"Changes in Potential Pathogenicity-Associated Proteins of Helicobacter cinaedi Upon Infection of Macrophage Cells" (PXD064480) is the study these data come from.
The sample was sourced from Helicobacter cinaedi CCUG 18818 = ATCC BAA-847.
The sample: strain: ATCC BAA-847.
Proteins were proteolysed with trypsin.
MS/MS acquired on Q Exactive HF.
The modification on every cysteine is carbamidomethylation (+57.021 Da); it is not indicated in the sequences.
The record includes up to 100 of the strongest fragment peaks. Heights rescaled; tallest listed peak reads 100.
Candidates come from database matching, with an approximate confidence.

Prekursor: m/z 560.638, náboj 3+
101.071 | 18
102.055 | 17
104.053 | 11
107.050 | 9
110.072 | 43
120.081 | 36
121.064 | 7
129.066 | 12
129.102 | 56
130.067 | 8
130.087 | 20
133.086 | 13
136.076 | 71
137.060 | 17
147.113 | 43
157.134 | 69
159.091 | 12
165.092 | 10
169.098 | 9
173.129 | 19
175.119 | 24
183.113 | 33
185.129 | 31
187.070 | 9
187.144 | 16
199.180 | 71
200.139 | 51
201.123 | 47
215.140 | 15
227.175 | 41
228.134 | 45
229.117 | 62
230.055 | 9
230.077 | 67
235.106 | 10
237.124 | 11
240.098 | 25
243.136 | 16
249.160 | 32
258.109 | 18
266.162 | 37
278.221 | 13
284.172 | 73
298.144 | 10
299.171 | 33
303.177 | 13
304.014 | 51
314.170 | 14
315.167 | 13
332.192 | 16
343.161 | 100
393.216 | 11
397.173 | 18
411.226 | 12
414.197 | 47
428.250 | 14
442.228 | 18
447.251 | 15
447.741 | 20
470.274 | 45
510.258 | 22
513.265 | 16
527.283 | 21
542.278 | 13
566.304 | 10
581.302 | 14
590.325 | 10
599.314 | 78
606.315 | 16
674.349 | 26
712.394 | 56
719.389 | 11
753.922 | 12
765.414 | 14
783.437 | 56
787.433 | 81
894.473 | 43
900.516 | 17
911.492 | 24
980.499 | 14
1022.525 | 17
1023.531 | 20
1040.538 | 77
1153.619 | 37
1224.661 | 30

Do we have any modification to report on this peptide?
No modifications to list.

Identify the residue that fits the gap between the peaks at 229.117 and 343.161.
The spacing comes out at 114.044. That corresponds to asparagine (N), residue mass 114.043.

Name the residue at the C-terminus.
Lysine [K].

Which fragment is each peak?
101.071 -> imm Q; 102.055 -> imm E; 110.072 -> imm H; 129.102 -> y1-H2O; 130.087 -> y1-NH3; 147.113 -> y1; 157.134 -> internal IA-CO; 185.129 -> internal IA; 200.139 -> internal NI-CO; 201.123 -> a2; 215.140 -> internal IE-CO; 228.134 -> internal NI; 229.117 -> b2; 230.077 -> internal DN; 240.098 -> internal EQ-H2O; 243.136 -> internal IE; 258.109 -> internal EQ; 266.162 -> y2-H2O; 284.172 -> y2; 299.171 -> internal NIA; 314.170 -> internal AIE; 315.167 -> a3; 343.161 -> b3; 414.197 -> internal DNIA; 442.228 -> internal AIEQ; 447.251 -> y8-H2O²⁺; 447.741 -> y8-NH3²⁺; 470.274 -> y4; 510.258 -> b5-NH3; 527.283 -> b5; 581.302 -> y5-H2O; 599.314 -> y5; 712.394 -> y6; 765.414 -> y7-H2O; 783.437 -> y7; 894.473 -> y8-NH3; 911.492 -> y8; 1022.525 -> y9-H2O; 1023.531 -> y9-H2O+i; 1040.538 -> y9; 1153.619 -> y10; 1224.661 -> y11

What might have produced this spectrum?
1) IDNIAIEQAIESVHK (99%)

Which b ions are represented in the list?
b2, b3 and b5.

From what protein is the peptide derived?
Methyl-accepting chemotaxis protein (HCBAA847_1823, A0AAI8QHS2), residues 409 to 423 (shared; other genes: 1).

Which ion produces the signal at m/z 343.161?
The peak at m/z 343.161 is b3: the first 3 residues (IDN), charge 1+.

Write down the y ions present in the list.
y1, y2, y4, y5, y6, y7, y8, y9, y10 and y11.